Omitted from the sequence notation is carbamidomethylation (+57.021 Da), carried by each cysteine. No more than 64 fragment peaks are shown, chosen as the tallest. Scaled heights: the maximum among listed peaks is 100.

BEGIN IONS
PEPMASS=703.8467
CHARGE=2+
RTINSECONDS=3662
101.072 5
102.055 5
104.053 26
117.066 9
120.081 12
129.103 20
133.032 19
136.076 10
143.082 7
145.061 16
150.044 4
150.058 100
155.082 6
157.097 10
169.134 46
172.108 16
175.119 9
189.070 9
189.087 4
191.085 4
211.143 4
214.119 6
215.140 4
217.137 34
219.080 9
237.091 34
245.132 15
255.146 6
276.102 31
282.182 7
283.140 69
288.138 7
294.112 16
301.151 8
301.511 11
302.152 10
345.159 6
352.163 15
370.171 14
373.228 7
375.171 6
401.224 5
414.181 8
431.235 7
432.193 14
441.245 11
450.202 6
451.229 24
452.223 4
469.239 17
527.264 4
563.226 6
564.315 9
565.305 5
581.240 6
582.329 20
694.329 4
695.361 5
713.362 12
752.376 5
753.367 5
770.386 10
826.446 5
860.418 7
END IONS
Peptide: LMPGQSVIMGVGSM
Certainty: 0.99
Other contenders: none in contention
Calculated mass: 1405.6768 Da
Error: +1.5 ppm
Intensity explained: 58%
Observed mass: 1405.679 Da
Specificity: one end was not made by the enzyme
Peaks accounted for: immonium Q = 101.072 | immonium M = 104.053 | y1 = 150.058 | GVG internal = 214.119 | a2 = 217.137 | y2-H2O = 219.080 | y2 = 237.091 | b2 = 245.132 | y3-H2O = 276.102 | PGQ internal = 283.140 | MGV internal = 288.138 | y3 = 294.112 | GVGS internal = 301.151 | IMG internal = 302.152 | MGVG internal = 345.159 | PGQS internal = 370.171 | y4-H2O = 375.171 | VIMG internal = 401.224 | MPGQ internal = 414.181 | SVIM internal = 431.235 | y5-H2O = 432.193 | y5 = 450.202 | PGQSV internal = 469.239 | b5 = 527.264 | y6-H2O = 563.226 | y6 = 581.240 | y7 = 694.329 | b7-H2O = 695.361 | b7 = 713.362 | b8 = 826.446

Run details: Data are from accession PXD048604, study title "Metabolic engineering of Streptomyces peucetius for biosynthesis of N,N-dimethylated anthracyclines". Sample species: Streptomyces peucetius subsp. caesius. Digestion protease: trypsin. The fragmentation method was HCD, and the measurements were made on Q Exactive HF.